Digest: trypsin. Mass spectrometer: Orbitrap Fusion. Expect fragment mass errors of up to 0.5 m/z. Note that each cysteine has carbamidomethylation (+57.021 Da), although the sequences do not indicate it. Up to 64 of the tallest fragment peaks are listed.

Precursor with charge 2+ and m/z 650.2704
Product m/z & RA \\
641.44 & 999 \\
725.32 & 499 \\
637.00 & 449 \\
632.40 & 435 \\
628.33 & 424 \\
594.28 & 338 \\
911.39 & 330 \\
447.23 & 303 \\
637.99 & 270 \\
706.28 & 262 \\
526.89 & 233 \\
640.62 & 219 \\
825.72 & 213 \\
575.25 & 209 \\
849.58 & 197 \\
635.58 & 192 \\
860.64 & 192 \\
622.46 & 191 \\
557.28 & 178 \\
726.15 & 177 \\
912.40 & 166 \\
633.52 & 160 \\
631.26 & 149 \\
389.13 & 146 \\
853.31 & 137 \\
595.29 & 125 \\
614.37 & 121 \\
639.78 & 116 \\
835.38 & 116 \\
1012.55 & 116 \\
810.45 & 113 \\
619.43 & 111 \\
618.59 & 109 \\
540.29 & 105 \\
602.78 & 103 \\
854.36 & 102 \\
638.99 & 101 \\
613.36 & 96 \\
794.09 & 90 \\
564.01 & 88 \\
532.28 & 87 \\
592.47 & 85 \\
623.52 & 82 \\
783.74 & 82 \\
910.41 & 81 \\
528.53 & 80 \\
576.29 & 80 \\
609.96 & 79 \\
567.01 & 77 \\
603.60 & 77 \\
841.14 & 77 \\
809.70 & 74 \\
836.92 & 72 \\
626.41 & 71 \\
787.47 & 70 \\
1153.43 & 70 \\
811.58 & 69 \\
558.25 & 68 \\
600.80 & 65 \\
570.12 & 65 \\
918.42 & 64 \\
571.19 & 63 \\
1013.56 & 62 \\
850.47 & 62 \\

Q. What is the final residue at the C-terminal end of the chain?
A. Lysine (K)

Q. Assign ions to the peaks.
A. y_4 (447.23), y_5 +F (594.28), y_6 +M (725.32), y_7 +W (911.39), y_8 +T (1012.55), b_4 (389.13), b_5 +W (575.25), b_6 +M (706.28), b_7 +F (853.31), b_8 +G (910.41), b_10 +NE (1153.43), b_5-H2O (557.28), b_7-H2O (835.38), precursor-H2O^2 (641.44), b_5-H2O+i (558.25), y_5+i (595.29), y_6+i (726.15), y_7+i (912.40), y_8+i (1013.56)

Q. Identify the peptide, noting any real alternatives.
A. {"DGDTWMFGNEK": 0.99}

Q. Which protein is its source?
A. hydroxyacylglutathione hydrolase (KP509_24G057400, A0A8T2RV54), residues 144 to 154.